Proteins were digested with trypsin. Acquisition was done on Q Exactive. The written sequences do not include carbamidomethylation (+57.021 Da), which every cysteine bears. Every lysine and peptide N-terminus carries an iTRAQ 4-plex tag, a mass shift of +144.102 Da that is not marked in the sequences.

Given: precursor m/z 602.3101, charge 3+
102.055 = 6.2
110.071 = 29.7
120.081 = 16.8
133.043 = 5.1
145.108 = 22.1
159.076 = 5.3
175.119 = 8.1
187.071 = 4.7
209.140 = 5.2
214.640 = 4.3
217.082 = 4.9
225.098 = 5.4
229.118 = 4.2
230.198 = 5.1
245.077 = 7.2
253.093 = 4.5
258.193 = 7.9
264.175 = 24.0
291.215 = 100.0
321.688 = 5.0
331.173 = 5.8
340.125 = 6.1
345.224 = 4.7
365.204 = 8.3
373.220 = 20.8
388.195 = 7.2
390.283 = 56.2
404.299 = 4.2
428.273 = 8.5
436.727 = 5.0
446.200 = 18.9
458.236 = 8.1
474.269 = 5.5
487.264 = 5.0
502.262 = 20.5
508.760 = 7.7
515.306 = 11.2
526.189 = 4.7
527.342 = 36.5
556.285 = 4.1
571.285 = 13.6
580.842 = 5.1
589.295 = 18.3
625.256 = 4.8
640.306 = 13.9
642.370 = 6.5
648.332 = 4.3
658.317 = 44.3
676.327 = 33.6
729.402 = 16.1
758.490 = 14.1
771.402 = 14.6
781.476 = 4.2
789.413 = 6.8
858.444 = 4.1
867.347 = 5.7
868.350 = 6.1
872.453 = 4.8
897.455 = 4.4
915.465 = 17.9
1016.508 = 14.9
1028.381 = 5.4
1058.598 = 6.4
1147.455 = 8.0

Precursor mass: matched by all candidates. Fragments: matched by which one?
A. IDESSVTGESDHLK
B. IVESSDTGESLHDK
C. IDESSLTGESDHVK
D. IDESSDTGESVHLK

The answer is IDESSLTGESDHVK, option C.

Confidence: firm
Assigned peaks:
y1 291.22
y2 390.28
y3 527.34
y3++ 264.18
y4 642.37
y4++ 321.69
y5 729.40
y5++ 365.20
y6 858.44
y7 915.47
y7++ 458.24
y8 1016.51
y8++ 508.76
b1 258.19
b2 373.22
b3 502.26
b4 589.30
b5 676.33
b6 789.41
y7-H2O 897.46
b4-H2O 571.29
b5-H2O 658.32
b6-H2O 771.40
b7-H2O 872.45
a1 230.20
a2 345.22
a3 474.27
a5 648.33
TG internal 159.08
GE internal 187.07
ES internal 217.08
DH-CO internal 225.10
DE internal 245.08
DH internal 253.09
SDH internal 340.13
E immonium 102.06
H immonium 110.07
tag ion 145.11